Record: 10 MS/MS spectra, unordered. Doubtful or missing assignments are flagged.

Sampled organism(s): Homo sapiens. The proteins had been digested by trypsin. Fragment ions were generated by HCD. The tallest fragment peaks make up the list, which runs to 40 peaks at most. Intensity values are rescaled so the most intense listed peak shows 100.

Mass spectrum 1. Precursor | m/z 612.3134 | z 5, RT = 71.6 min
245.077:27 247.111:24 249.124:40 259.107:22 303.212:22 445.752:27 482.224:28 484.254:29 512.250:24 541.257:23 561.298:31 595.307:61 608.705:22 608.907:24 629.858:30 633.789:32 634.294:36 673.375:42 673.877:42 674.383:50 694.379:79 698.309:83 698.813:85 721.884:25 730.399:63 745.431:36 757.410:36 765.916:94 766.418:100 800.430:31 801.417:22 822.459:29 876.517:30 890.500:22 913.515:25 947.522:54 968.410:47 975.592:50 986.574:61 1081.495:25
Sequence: QAQQERDELADEIANSSGKGALALEEKR via the M+1 peak (fairly high, 90%)
Assigned peaks: 303.212: y2; 561.298: y4; 674.383: y5; 745.431: y6; 986.574: y9; 629.858: y12^2; 673.375: y13^2; 730.399: y14^2; 765.916: y15^2; 822.459: y16^2; 721.884: y14-NH3^2; 757.410: y15-NH3^2; 968.410: b8-NH3; 1081.495: b9-NH3; 541.257: b9-NH3^2; 633.789: b11-H2O^2; 698.309: b12-H2O^2; 698.813: b12-NH3^2; 608.705: precursor-NH3^5; 245.077: int(DE); 608.907: precursor-NH3^5 M+1; 634.294: b11-H2O^2 M+1; 673.877: y13^2 M+1; 766.418: y15^2 M+1

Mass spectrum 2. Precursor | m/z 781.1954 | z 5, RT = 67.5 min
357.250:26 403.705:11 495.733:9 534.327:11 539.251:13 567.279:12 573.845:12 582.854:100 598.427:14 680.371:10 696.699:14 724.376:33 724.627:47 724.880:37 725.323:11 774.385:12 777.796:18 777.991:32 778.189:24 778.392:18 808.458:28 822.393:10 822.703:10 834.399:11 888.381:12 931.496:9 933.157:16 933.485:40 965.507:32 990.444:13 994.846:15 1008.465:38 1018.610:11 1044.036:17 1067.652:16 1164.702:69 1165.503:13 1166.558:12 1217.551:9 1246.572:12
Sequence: KEKEN(+0.98)GFSSPPQIKDEPEDDGYFVPPKEDIKPLK (fairly high, 90%)
Assigned peaks: 357.250: y3; 598.427: y5; 1067.652: y9; 534.327: y9^2; 1164.702: y10; 582.854: y10^2; 1044.036: y18^2; 933.157: y24^3; 965.507: y25^3; 834.399: b7; 1008.465: b9; 1246.572: b22^2; 573.845: y10-H2O^2; 990.444: b9-H2O; 495.733: b9-H2O^2; 777.796: precursor-NH3^5; 567.279: int(PPKED); 777.991: precursor-NH3^5 M+1; 778.189: precursor-NH3^5 M+2; 778.392: precursor-NH3^5 M+3; 933.485: y24^3 M+1

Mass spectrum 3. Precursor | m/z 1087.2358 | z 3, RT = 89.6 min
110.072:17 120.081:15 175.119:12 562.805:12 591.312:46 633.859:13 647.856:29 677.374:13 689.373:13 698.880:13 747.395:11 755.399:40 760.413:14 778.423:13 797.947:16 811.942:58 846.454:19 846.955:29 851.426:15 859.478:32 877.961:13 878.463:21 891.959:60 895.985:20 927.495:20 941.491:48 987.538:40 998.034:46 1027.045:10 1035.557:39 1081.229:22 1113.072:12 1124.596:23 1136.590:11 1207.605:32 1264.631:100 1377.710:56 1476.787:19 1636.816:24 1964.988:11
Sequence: RAAAYNLVQHGITNLC(+57.02)VIGGDGSLTGANIFR via the M+1 peak (fairly high, 90%)
Assigned peaks: 175.119: y1; 677.374: y6; 778.423: y7; 1035.557: y10; 1207.605: y12; 1264.631: y13; 1377.710: y14; 1476.787: y15; 1636.816: y16; 1964.988: y19; 1136.590: y22^2; 760.413: b7; 859.478: b8; 987.538: b9; 1124.596: b10; 562.805: b10^2; 591.312: b11^2; 647.856: b12^2; 755.399: b14^2; 811.942: b15^2; 891.959: b16^2; 941.491: b17^2; 998.034: b18^2; 1081.229: precursor-NH3^3; 110.072: imm H; 120.081: imm F

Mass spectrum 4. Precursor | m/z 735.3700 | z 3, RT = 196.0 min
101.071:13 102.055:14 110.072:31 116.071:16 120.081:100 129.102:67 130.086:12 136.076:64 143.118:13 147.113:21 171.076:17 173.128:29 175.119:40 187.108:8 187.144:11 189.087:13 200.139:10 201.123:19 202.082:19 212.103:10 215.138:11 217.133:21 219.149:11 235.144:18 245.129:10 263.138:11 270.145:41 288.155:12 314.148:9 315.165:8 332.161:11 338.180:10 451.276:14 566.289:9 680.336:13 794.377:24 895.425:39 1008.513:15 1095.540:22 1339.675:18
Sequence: STVYVSN(+0.98)LPFSLTNNDLYR (low, 60%) or STVYVSNLPFSLTNNDLYR via the M+1 peak (low, 40%)
Assigned peaks, assuming the first: 175.119: y1; 338.180: y2; 566.289: y4; 680.336: y5; 794.377: y6; 895.425: y7; 1008.513: y8; 1095.540: y9; 189.087: b2; 288.155: b3; 332.161: y5-NH3^2; 171.076: b2-H2O; 270.145: b3-H2O; 173.128: int(TV-CO); 187.108: int(VS); 187.144: int(LT-CO); 201.123: int(TV); 215.138: int(LT); 217.133: int(PF-CO); 235.144: int(VY-CO); 245.129: int(PF); 263.138: int(VY); 120.081: imm F; 136.076: imm Y

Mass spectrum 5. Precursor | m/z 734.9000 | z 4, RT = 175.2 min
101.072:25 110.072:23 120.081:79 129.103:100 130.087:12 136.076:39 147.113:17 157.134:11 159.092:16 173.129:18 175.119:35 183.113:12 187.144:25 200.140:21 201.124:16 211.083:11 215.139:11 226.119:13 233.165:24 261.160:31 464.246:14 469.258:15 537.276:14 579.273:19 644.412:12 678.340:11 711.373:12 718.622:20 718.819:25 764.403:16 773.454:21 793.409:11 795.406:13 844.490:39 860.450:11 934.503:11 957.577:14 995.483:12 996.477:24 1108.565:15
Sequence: KGGPSPGDVEAIKNAIANASTLAEVERLK via the M+1 peak (medium, 70%) or KGGPSPGDVEAIKNAIAN(+0.98)ASTLAEVERLK (very low, 15%)
Assigned peaks, assuming the first: 147.113: y1; 644.412: y5; 773.454: y6; 844.490: y7; 957.577: y8; 795.406: b9; 995.483: b11; 1108.565: b12; 711.373: b15^2; 860.450: b18^2; 129.103: y1-H2O; 130.087: y1-NH3; 200.140: y3-NH3^2; 226.119: b3-NH3

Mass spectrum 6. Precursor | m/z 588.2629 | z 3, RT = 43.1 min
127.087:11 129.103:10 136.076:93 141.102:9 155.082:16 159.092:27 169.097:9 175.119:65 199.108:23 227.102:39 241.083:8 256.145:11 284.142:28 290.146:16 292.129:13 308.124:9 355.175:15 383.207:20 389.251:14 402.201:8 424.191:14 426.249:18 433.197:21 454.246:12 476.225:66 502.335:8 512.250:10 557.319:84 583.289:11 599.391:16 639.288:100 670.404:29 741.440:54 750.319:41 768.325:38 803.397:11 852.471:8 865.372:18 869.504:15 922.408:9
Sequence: APWVEQ(+0.98)EGPEYWDR (fairly high, 90%) or APWVEQEGPEYWDR via the M+1 peak (very low, 10%)
Assigned peaks, assuming the first: 175.119: y1; 290.146: y2; 476.225: y3; 639.288: y4; 768.325: y5; 433.197: y6^2; 922.408: y7; 169.097: b2; 355.175: b3; 454.246: b4; 583.289: b5; 750.319: y5-H2O; 424.191: y6-H2O^2; 141.102: a2; 426.249: a4; 127.087: int(GP-CO); 155.082: int(GP); 199.108: int(PE-CO); 227.102: int(PE); 383.207: int(PWV); 512.250: int(PWVE); 136.076: imm Y; 159.092: imm W

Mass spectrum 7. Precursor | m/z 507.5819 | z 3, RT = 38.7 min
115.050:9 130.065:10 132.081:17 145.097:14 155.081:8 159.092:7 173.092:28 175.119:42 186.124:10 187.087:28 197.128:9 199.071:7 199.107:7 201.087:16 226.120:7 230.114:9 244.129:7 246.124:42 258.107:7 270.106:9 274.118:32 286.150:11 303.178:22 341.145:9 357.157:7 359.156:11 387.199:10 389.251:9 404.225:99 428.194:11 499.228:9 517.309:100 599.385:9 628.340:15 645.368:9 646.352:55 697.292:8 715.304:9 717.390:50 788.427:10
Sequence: SWTAADTAAQ(+0.98)ITQR (high, 99%)
Assigned peaks: 175.119: y1; 303.178: y2; 404.225: y3; 517.309: y4; 646.352: y5; 717.390: y6; 788.427: y7; 274.118: b2; 286.150: y2-NH3; 387.199: y3-NH3; 628.340: y5-H2O; 357.157: b3-H2O; 428.194: b4-H2O; 499.228: b5-H2O; 715.304: b7-H2O; 246.124: a2; 145.097: int(TA-CO); 155.081: int(TA-H2O); 173.092: int(TA); 201.087: int(AQ(+0.98)); 226.120: int(TAA-H2O); 230.114: int(TQ); 244.129: int(TAA); 258.107: int(AAD); 359.156: int(TAAD); 159.092: imm W

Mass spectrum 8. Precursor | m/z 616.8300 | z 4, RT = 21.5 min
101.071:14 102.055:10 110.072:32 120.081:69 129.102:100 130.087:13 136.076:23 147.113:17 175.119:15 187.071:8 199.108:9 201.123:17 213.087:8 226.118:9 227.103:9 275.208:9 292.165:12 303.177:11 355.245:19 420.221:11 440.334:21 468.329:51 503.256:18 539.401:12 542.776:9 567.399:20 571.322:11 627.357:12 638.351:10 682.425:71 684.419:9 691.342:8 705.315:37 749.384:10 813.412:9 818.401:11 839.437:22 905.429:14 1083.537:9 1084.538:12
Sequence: RVVIVDPETNKEMSVQEAYKK via the M+1 peak (fairly high, 85%)
Assigned peaks: 147.113: y1; 275.208: y2; 638.351: y5; 355.245: b3; 468.329: b4; 567.399: b5; 682.425: b6; 129.102: y1-H2O; 130.087: y1-NH3; 749.384: y6-NH3; 120.081: b2-NH3^2; 440.334: a4; 539.401: a5; 199.108: int(PE-CO); 213.087: int(DP); 227.103: int(PE); 292.165: int(YK); 101.071: imm Q; 102.055: imm E; 136.076: imm Y

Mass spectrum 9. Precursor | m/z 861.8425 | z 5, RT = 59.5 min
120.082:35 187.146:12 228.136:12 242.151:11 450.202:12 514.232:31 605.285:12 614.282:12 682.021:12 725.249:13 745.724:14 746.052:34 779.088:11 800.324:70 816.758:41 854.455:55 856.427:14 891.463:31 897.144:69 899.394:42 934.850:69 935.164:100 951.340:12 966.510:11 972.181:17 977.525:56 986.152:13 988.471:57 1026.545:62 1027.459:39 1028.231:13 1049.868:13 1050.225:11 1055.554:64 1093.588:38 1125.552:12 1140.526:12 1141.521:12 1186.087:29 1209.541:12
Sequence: AFHEDAEVQLSFQLQINVPVRVLELSESHPDSGEQTVR via the M+1 peak (fairly high, 90%)
Assigned peaks: 988.471: y9; 1125.552: y10; 745.724: y20^3; 816.758: y22^3; 854.455: y23^3; 897.144: y24^3; 934.850: y25^3; 977.525: y26^3; 1026.545: y27^3; 1055.554: y28^3; 800.324: b7; 899.394: b8; 450.202: b8^2; 1027.459: b9; 514.232: b9^2; 1140.526: b10; 614.282: b11^2; 1209.541: b11-H2O; 605.285: b11-H2O^2; 228.136: int(VQ); 242.151: int(QL); 120.082: imm F; 1141.521: b10 M+1

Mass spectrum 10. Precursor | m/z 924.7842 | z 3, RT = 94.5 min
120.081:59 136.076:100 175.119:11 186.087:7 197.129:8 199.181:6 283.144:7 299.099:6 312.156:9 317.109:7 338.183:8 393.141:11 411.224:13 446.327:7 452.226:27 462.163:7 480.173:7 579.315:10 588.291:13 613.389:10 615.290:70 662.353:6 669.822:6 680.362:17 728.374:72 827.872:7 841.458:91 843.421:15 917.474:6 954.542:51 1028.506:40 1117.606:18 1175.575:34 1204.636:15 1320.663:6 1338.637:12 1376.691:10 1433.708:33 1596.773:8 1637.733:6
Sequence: VPVDPATYGQFYGGDSYIILYNYR via the M+1 peak (fairly high, 90%)
Assigned peaks: 175.119: y1; 338.183: y2; 452.226: y3; 615.290: y4; 728.374: y5; 841.458: y6; 954.542: y7; 1117.606: y8; 1204.636: y9; 1376.691: y11; 1433.708: y12; 1596.773: y13; 197.129: b2; 411.224: b4; 579.315: b6; 680.362: b7; 843.421: b8; 1028.506: b10; 1175.575: b11; 1338.637: b12; 662.353: b7-H2O; 186.087: int(GQ); 312.156: int(PVD); 317.109: int(GGDS); 393.141: int(YGGD); 120.081: imm F; 136.076: imm Y